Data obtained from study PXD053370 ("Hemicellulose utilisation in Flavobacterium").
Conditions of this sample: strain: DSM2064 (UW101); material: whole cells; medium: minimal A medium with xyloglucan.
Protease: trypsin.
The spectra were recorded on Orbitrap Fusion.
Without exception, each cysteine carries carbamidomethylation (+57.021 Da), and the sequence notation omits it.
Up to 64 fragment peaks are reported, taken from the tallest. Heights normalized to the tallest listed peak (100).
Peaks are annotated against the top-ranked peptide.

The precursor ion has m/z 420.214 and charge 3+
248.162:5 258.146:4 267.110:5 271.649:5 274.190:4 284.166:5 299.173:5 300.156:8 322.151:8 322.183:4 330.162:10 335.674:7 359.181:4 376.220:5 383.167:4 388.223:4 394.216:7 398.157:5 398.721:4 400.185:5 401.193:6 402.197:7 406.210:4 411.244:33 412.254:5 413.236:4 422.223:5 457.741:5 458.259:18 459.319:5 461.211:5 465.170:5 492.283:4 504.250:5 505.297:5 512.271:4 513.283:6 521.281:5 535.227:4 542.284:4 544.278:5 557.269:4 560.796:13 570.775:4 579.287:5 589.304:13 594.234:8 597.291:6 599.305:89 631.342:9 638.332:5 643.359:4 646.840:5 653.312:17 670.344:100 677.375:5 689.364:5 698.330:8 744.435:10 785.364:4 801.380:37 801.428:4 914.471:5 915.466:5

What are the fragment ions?
y2 +VR = 274.190, y3 +H = 411.244, y4 +M = 542.284, y4++ = 271.649, y5 +G = 599.305, y5++ = 300.156, y6 +A = 670.344, y6++ = 335.674, y7 +M = 801.380, y7++ = 401.193, y8 +L = 914.471, y8++ = 457.741, b4 = 458.259, b5 +M = 589.304, b7++ +AG = 359.181, y3-NH3 = 394.216, y6-NH3 = 653.312, y10-NH3++ = 557.269, int TDL = 330.162

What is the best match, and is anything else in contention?
1. KTDLMAGMHVR (90%)

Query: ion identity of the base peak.
The peak at m/z 670.344 is assigned to y6, which represents the last 6 residues (AGMHVR), charge 1+.

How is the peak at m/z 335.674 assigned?
The signal at m/z 335.674 is annotated y6++: the last 6 residues (AGMHVR), charge 2+.